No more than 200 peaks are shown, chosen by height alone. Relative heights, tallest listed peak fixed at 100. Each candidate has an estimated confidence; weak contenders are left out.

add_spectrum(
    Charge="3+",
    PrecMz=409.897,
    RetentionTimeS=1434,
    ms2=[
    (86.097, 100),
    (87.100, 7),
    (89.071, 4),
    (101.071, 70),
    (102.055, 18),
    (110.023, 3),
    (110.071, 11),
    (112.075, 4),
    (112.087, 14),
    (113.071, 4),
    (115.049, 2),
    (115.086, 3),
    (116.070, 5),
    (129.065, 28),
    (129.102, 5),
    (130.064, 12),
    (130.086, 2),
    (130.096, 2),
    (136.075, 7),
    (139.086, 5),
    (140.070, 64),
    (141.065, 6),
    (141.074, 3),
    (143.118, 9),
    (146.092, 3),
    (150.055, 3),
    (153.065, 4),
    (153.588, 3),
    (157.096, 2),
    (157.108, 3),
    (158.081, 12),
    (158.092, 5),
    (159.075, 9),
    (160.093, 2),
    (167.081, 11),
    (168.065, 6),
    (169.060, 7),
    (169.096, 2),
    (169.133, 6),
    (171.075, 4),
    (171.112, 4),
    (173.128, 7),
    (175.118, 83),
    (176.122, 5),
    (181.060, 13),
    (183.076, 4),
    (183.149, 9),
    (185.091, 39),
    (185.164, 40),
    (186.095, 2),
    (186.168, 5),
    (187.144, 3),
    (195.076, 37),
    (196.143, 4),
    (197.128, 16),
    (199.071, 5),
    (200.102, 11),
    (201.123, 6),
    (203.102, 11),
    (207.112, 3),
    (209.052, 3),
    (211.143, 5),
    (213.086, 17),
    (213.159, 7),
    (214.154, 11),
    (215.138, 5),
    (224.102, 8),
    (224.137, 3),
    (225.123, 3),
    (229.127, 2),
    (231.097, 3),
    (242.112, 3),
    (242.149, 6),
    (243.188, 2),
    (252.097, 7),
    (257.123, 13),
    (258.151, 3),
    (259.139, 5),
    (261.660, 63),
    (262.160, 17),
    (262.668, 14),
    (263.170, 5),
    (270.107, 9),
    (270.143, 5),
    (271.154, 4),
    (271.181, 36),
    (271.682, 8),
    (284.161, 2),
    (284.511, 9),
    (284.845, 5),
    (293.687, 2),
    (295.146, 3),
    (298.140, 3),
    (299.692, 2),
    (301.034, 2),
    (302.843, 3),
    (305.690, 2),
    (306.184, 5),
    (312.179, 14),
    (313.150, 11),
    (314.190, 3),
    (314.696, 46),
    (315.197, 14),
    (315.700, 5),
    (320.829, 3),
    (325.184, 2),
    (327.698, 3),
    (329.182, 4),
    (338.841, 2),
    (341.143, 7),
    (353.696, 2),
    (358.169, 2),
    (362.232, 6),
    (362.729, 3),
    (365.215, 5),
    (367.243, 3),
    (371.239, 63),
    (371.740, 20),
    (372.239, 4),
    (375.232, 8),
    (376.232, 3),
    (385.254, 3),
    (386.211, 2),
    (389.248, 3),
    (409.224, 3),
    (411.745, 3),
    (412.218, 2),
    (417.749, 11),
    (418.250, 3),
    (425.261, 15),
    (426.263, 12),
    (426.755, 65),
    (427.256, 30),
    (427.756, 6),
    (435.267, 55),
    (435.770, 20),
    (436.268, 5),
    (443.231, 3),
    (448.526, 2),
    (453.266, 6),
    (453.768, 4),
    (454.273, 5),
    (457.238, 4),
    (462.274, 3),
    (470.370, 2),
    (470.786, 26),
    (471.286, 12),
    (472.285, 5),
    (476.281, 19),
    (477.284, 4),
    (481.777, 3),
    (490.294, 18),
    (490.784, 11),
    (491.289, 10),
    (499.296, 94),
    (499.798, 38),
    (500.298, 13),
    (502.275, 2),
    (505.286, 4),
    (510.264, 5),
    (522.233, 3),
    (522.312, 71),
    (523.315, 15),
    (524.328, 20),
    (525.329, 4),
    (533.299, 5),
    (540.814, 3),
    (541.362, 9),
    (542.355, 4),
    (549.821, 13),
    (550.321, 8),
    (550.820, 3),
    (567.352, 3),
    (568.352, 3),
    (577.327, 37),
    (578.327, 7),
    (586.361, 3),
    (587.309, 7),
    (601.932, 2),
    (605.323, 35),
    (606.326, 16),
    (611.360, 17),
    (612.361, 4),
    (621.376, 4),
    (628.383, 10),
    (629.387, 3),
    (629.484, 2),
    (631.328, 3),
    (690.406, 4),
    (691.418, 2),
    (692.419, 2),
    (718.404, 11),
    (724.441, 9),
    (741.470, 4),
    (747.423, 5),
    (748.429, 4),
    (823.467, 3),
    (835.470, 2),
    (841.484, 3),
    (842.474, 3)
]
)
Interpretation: ETGAQLSPLRR, 99%
PTMs: none; Calculated monoisotopic mass: 1226.6731 Da; Explained intensity: 57%; Backbone bonds with an ion: 8 of 10; Protein: Putative oxidoreductase (NITMOv2_0018, A0A0K2G7A5); Organism: Nitrospira moscoviensis; Order taken from the database: P8-R10
Assigned peaks:
Imm-L/I	86.097
Imm-L/I isotope	87.100
Imm-Q	101.071
a1	102.055
Imm-R-NH3	112.087
internal-GA	129.065
internal-TG-H2O	141.065
internal-SP-CO	157.096
y1-H2O	157.108
y1-NH3	158.092
internal-TG	159.075
internal-SP-H2O	167.081
internal-LS-CO	173.128
y1	175.118
y1 isotope	176.122
internal-PL-CO	183.149
internal-SP	185.091
internal-SP isotope	186.095
internal-AQ	200.102
internal-LS	201.123
a2	203.102
internal-PL	211.143
b2-H2O	213.086
internal-QL-CO	214.154
b2	231.097
internal-QL	242.149
internal-GAQ	257.123
y4-NH3++	262.668
y4-NH3++ isotope	263.170
b3-H2O	270.107
y4++	271.181
y4++ isotope	271.682
y5-H2O++	305.690
y5-NH3++	306.184
y2-NH3	314.190
y5++	314.696
y5++ isotope	315.197
y5++ 2nd isotope	315.700
internal-QLS	329.182
b4-H2O	341.143
internal-TGAQ	358.169
y6-H2O++	362.232
y6-NH3++	362.729
internal-PLR	367.243
y6++	371.239
y6++ isotope	371.740
y6++ 2nd isotope	372.239
y7-NH3++	426.755
y7-NH3++ isotope	427.256
y7-NH3++ 2nd isotope	427.756
y7++	435.267
y7++ isotope	435.770
y7++ 2nd isotope	436.268
internal-SPLR	454.273
y8-NH3++	462.274
y8++	470.786
y8++ isotope	471.286
y9-H2O++	490.294
y9-NH3++	490.784
y9-NH3++ isotope	491.289
y9++	499.296
y9++ isotope	499.798
y9++ 2nd isotope	500.298
y4-NH3	524.328
y4-NH3 isotope	525.329
y10-H2O++	540.814
y10++	549.821
y10++ isotope	550.321
y10++ 2nd isotope	550.820
y5-NH3	611.360
y5-NH3 isotope	612.361
y5	628.383
y5 isotope	629.387
y6-NH3	724.441
y6	741.470

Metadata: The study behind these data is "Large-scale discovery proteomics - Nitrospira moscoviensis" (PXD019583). Sample origin: Nitrospira moscoviensis. Sample details: run type: fraction series; strain: M-1; genome: NZ_CP011801.1; material: cells; medium: NOB mineral salts medium with nitrite; setting: membrane bioreactor, steady state; extract: soluble protein fraction, high pH reversed-phase fractionated; fraction: high pH fraction 3. Proteins were digested with trypsin. Spectrometer: Q Exactive.